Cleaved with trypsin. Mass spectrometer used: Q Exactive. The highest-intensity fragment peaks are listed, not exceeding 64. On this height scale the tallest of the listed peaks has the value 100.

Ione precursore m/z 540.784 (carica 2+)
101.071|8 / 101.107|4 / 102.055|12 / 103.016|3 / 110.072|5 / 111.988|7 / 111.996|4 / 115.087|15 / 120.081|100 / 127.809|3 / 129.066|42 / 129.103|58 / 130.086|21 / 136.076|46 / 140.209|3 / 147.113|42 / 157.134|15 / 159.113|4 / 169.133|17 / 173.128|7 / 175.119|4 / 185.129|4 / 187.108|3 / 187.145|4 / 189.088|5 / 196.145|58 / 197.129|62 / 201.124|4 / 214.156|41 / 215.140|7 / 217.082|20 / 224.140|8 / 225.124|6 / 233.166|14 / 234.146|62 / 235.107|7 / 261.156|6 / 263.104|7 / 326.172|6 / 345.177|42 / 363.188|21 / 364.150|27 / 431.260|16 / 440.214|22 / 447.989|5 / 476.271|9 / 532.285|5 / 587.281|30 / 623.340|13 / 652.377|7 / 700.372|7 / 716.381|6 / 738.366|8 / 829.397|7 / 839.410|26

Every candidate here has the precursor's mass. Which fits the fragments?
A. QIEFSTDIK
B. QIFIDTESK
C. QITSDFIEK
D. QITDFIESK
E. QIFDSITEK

D
The matched b and y ions number 3 for A, 4 for B, 4 for C, 7 for D and 2 for E.

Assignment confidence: 99%
Marked peaks: 147.113 = y1; 234.146 = y2; 363.188 = y3; 476.271 = y4; 623.340 = y5; 738.366 = y6; 839.410 = y7; 129.103 = y1-H2O; 130.086 = y1-NH3; 345.177 = y3-H2O; 224.140 = b2-H2O; 225.124 = b2-NH3; 326.172 = b3-NH3; 440.214 = b4-H2O; 587.281 = b5-H2O; 700.372 = b6-H2O; 101.071 = a1; 214.156 = a2; 187.145 = IT-CO internal; 189.088 = TD-CO internal; 197.129 = IT-H2O internal; 215.140 = IT internal; 217.082 = TD internal; 235.107 = DF-CO internal; 263.104 = DF internal; 364.150 = TDF internal; 101.107 = imm. K; 102.055 = imm. E; 120.081 = imm. F